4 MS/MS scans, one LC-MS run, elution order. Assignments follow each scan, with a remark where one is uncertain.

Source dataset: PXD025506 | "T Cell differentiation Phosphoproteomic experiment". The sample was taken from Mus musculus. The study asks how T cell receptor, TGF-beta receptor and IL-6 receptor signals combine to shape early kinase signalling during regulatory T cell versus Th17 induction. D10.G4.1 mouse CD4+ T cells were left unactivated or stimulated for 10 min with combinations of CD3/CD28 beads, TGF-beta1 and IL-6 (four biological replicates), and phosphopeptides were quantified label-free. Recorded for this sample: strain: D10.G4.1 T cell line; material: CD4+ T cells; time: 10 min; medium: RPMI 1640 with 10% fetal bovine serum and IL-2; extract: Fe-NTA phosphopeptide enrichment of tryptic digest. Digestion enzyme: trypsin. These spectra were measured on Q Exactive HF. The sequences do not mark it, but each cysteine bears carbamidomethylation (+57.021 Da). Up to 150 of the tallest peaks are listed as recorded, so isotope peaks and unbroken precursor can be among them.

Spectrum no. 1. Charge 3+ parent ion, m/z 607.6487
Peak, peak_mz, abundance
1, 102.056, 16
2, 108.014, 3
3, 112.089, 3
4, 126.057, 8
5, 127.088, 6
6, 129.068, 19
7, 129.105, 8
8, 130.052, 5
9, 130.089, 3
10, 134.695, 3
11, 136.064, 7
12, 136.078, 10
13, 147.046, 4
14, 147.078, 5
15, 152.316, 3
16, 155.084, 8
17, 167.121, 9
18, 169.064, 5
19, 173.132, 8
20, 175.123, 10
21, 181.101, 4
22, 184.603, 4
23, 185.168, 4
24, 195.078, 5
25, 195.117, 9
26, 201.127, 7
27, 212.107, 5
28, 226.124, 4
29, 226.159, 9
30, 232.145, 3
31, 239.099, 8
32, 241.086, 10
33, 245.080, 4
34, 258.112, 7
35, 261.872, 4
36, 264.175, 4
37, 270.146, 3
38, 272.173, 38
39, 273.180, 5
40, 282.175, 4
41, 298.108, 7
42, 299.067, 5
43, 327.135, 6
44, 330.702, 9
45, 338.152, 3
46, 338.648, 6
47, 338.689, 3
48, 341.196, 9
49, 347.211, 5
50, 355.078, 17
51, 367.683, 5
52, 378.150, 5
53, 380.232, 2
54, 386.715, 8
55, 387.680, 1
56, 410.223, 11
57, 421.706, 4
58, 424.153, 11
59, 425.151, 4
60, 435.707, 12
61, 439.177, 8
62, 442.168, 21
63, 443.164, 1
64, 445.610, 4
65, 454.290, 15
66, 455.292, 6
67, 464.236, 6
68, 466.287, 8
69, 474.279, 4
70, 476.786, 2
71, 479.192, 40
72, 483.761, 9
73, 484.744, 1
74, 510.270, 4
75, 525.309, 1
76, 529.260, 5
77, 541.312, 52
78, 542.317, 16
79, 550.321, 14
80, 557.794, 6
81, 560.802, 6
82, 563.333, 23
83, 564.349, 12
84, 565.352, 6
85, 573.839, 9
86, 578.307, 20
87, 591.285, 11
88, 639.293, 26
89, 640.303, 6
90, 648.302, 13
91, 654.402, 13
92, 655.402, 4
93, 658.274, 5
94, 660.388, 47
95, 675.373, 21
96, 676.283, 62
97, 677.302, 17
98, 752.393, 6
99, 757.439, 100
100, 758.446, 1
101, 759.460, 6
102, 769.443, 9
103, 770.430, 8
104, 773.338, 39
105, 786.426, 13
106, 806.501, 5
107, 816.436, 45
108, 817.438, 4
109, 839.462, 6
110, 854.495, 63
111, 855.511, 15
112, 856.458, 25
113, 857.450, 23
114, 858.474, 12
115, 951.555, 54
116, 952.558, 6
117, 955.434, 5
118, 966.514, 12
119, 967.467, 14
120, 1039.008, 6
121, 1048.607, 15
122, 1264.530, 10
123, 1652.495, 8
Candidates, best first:
1. RSPS[Phospho]PAPPPPPPPPPPR (fairly confident)
Monoisotopic mass: 1819.9135 Da; Mass error: +5.9 ppm; Species: Mus musculus
Fragment matches:
112.089 → immonium R-NH3
175.123 → y1
272.173 → y2
282.175 → y5^2+
330.702 → y6^2+
338.648 → b6^2+
341.196 → b3
386.715 → b8-H3PO4^2+
410.223 → b4-H3PO4
435.707 → b8^2+
466.287 → y4
483.761 → b10-H3PO4^2+
563.333 → y5
578.307 → b6-H3PO4
658.274 → b6-H2O
660.388 → y6
675.373 → b7-H3PO4
676.283 → b6
757.439 → y7
758.446 → y7 M+1
773.338 → b7
854.495 → y8
951.555 → y9
952.558 → y9 M+1
966.514 → b10-H3PO4
1048.607 → y10

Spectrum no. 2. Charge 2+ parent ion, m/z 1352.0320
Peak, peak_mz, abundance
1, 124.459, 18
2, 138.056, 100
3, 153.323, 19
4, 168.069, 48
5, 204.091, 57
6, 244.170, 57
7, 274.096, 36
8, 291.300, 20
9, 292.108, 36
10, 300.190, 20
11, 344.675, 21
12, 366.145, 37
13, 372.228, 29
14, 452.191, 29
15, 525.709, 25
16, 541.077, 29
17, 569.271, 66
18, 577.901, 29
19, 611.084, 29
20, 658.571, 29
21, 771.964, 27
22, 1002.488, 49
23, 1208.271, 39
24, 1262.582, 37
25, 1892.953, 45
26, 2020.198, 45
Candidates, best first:
1. GDLSDVEEEEEEEMDVDEAT[Phospho]GAPK (tentative)
2. GDLS[Phospho]DVEEEEEEEMDVDEATGAPK (doubtful)
These differ only in where the modification sits.
Fragment matches for the first candidate:
244.170 → y2
372.228 → y4

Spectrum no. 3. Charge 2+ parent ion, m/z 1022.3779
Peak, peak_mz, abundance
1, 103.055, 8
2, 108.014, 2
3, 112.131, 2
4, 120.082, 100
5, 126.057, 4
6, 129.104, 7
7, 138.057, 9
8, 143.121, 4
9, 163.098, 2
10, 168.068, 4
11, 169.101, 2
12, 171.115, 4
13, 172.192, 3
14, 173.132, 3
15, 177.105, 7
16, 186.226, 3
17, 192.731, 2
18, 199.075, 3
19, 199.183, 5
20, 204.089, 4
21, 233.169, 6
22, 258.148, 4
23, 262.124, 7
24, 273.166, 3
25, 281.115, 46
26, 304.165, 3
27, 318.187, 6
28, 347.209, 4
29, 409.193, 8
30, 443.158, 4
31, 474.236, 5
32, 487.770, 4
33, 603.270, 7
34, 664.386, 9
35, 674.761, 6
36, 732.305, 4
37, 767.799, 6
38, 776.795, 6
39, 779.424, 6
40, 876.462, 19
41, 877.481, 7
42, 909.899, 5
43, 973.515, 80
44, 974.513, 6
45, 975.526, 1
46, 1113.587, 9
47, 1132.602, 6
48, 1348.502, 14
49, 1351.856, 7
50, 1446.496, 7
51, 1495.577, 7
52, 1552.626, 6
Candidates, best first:
1. KEESEES[Phospho]EDDMGFGLFD (fairly confident)
Monoisotopic mass: 2042.7340 Da; Mass error: +3.5 ppm; Species: Mus musculus
Fragment matches:
120.082 → immonium F
258.148 → b2
281.115 → y2
603.270 → b5
732.305 → b6
776.795 → b14-H3PO4^2+
1348.502 → b12-H3PO4
1495.577 → b13-H3PO4

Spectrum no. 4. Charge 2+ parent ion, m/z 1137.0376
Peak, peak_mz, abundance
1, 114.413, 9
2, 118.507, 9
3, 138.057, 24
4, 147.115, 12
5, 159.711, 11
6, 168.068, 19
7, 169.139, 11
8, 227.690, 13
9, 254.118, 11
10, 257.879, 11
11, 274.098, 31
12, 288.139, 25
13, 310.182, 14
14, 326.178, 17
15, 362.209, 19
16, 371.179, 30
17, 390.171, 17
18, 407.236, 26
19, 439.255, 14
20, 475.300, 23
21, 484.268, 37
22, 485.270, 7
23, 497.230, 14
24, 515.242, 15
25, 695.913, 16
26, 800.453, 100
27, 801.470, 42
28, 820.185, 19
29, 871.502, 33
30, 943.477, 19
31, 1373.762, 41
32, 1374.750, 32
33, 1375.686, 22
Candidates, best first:
1. TWTLCGT[Phospho]PEYLAPEVIQSK (tentative)
2. TWT[Phospho]LCGTPEYLAPEVIQSK (tentative)
These differ only in where the modification sits.
Species: Mus musculus
Fragment matches for the first candidate:
147.115 → y1
288.139 → b2
326.178 → internal PEV
362.209 → y3
371.179 → b3-H2O
390.171 → internal PEY
475.300 → y4
484.268 → b4-H2O
485.270 → b4-H2O M+1
800.453 → y7
871.502 → y8
1373.762 → y12